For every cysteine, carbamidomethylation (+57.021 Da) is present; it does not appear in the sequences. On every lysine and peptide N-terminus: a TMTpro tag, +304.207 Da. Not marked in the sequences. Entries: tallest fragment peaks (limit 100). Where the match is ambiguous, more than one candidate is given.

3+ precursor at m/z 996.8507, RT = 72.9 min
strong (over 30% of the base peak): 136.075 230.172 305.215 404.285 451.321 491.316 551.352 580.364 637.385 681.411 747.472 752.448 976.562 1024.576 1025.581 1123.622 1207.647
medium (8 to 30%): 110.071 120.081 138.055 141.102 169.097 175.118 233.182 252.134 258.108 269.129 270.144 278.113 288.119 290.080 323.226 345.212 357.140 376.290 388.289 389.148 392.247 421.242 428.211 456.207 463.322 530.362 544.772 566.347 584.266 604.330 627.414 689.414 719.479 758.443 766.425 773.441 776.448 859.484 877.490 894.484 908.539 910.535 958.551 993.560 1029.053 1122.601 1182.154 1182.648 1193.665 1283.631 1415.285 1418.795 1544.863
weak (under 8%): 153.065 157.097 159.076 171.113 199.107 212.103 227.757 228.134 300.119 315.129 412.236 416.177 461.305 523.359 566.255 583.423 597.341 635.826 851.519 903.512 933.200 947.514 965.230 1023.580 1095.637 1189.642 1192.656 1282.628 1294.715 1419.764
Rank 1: VFPVYNPATGEQVCEVQEADK (0.99)
Modifications: only the fixed ones; Elemental formula: C120[13C]14H208N28[15N]4O42S; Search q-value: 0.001; From protein: Retinal dehydrogenase 2 (ALDH1A2, O94788); Species: Homo sapiens; Measured neutral mass: 2987.530 Da; Residues whose order the peaks leave open: P3-V4, P7-A8, T9-V13
Peak labels: 120.081 imm F, 136.075 imm Y, 252.134 internal PAT-H2O, 270.144 internal PAT, 288.119 internal TGE, 305.215 whole tag, 315.129 internal GEQ, 376.290 a1, 389.148 internal VCE, 404.285 b1, 416.177 internal TGEQ, 428.211 internal VQEA, 451.321 y1, 456.207 internal PATGE, 523.359 a2, 551.352 b2, 566.347 y2, 584.266 internal PATGEQ, 637.385 y3, 719.479 a4, 747.472 b4, 766.425 y4, 894.484 y5, 910.535 b5, 993.560 y6, 1024.576 b6, 1025.581 b6 isotope, 1122.601 y7, 1192.656 b8, 1193.665 b8 isotope, 1282.628 y8

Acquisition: The analysed material came from Homo sapiens. Sample details: material: cells. Proteins were proteolysed with trypsin. How were the ions fragmented? By HCD.